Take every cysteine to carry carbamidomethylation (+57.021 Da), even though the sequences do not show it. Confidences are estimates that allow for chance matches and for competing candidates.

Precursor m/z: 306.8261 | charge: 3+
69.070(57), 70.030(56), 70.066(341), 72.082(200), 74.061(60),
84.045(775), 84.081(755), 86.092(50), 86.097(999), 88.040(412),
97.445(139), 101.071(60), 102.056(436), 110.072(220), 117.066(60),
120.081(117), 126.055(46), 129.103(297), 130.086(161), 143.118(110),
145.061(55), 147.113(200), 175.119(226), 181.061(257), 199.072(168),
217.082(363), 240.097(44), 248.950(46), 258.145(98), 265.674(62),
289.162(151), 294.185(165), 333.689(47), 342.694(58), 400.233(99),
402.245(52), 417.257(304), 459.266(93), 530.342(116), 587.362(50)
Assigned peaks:
* 74.061 = y1++
* 84.045 = imm(E-H2O)
* 84.081 = imm(K-NH3)
* 86.097 = imm(L/I)
* 88.040 = a1+
* 102.056 = imm(E)
* 129.103 = y1-H2O+
* 130.086 = y1-NH3+
* 147.113 = y1+
* 217.082 = a2+
* 258.145 = int SGL
* 265.674 = y4++
* 294.185 = y5++
* 400.233 = y3-NH3+
* 417.257 = y3+
* 530.342 = y4+
* 587.362 = y5+
Interpretation: DESGLNRK (near certain, 99%)
Modified residues: none | Chemical formula: C36H63N13O15 | Calculated monoisotopic mass: 917.4567 Da | Precursor mass error: -0.2 ppm | Share of listed intensity explained: 67% | Backbone bonds with an ion: 4 of 7 | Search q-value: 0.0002 | Precursor neutral mass: 917.456 Da | Order not shown by the fragments: D1-S3, N6-R7

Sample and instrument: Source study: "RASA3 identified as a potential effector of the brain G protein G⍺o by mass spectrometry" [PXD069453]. The analysed material came from Mus musculus. Conditions of this sample: material: whole brain lysate immunoprecipitate; treatment: anti-Gαo IP, GTPγS; dose: 100 µM nucleotide; extract: gel plug in-gel tryptic digest. Cleavage enzyme: trypsin. The instrument in this experiment was Q Exactive Plus; ions were fragmented by HCD.